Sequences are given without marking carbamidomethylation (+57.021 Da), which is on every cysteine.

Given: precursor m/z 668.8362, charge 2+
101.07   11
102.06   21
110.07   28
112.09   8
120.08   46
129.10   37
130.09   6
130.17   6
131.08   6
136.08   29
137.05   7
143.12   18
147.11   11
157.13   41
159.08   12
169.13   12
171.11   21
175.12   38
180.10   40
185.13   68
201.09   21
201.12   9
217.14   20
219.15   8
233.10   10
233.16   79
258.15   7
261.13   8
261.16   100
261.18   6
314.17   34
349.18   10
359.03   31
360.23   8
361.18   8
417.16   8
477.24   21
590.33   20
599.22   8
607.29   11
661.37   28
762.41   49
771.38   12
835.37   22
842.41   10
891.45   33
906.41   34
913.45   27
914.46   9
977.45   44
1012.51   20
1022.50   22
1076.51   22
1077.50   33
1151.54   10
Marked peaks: imm E (102.06) | imm R-17 (112.09) | imm F (120.08) | y1 (175.12) | a2 (233.16) | b2 (261.16) | b3 (360.23) | y3 (361.18) | y5 (607.29) | y7-64 (771.38) | y7 (835.37) | y8-64 (842.41) | y8 (906.41) | y9-64 (913.45) | y9 (977.45) | y10 (1076.51)
Assignment: LFVAANNM[+15.9949]VGER
Probability: 95%
Runners-up: -
Theoretical neutral mass: 1335.6605 Da
Source protein: Polysaccharide biosynthesis protein CapD (Pden_0093, A1AY66)
Protein's organism: Paracoccus denitrificans
Probably co-isolated: LAEMETALQSSR (2+, m/z 668.33): b2 (185.13) | b3 (314.17) | y3 (349.18) | y4 (477.24) | y5 (590.33) | y6 (661.37) | y7 (762.41) | y8 (891.45) | y9 (1022.50) | y10 (1151.54)

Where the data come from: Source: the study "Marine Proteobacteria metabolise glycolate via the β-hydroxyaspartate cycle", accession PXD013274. Organism(s): Paracoccus denitrificans PD1222. Sample details: strain: PD1222; material: cells; time: mid-exponential phase; extract: SDS lysate, tryptic peptides (SP3). Protein cleavage by trypsin. Analysis was carried out on Q Exactive.